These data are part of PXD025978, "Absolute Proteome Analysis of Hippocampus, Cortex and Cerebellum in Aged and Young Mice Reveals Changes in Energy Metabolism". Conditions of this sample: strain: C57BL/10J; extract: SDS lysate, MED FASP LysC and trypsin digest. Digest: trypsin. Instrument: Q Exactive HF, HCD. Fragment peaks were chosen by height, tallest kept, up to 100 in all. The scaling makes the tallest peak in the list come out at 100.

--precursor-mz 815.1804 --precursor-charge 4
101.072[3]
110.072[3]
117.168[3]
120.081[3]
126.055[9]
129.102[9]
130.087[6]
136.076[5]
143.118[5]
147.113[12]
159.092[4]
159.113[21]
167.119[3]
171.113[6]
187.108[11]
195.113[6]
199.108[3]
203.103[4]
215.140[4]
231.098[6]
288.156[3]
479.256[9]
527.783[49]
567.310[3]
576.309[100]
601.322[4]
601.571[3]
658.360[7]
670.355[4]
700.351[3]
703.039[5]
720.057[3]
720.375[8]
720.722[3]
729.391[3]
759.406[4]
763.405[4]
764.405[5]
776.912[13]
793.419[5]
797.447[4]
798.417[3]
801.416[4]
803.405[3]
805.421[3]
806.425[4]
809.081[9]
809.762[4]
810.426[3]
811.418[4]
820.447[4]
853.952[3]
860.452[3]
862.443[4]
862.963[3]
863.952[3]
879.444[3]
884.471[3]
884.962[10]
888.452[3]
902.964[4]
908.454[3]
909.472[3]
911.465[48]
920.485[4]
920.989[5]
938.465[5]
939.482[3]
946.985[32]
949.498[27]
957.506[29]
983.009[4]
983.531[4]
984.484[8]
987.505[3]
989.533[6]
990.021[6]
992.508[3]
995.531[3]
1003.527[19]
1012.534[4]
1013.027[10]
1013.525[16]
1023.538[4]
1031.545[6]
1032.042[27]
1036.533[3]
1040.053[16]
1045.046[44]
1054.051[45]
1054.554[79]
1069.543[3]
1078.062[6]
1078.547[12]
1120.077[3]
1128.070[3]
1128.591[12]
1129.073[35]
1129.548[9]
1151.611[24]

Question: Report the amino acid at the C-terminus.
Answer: K = lysine.

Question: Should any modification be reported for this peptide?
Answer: Yes. Modification list: deamidation on N17.

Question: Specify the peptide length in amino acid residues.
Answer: The peptide is 30 residues long.

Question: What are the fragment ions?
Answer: y(10)²⁺ at 576.31, y(9) at 1054.55, y(9)²⁺ at 527.78, b(17)²⁺ at 911.47, b(20)²⁺ at 1054.05, b(20)-H2O²⁺ at 1045.05, b(18)²⁺ at 946.99, y(8) at 957.51, y(10) at 1151.61, b(19)²⁺ at 1003.53, b(14)²⁺ at 776.91, y(1) at 147.11, y(8)²⁺ at 479.26, y(1)-H2O at 129.10, b(9) at 984.48, y(5) at 658.36, int(PP) at 195.11, b(2) at 171.11, y(1)-NH3 at 130.09, b(20)³⁺ at 703.04, b(18)-NH3²⁺ at 938.47, a(2) at 143.12, y(6) at 759.41, imm W at 159.09, int(TT) at 203.10, int(LT) at 215.14, int(PP-CO) at 167.12, imm Q at 101.07, y(7) at 860.45, b(15)²⁺ at 805.42, b(16)²⁺ at 853.95, int(TP) at 199.11

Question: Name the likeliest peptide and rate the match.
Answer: {"GLTNQRAQDILARDGPN[Deamidated]ALTPPPTTPEWVK": "98%"}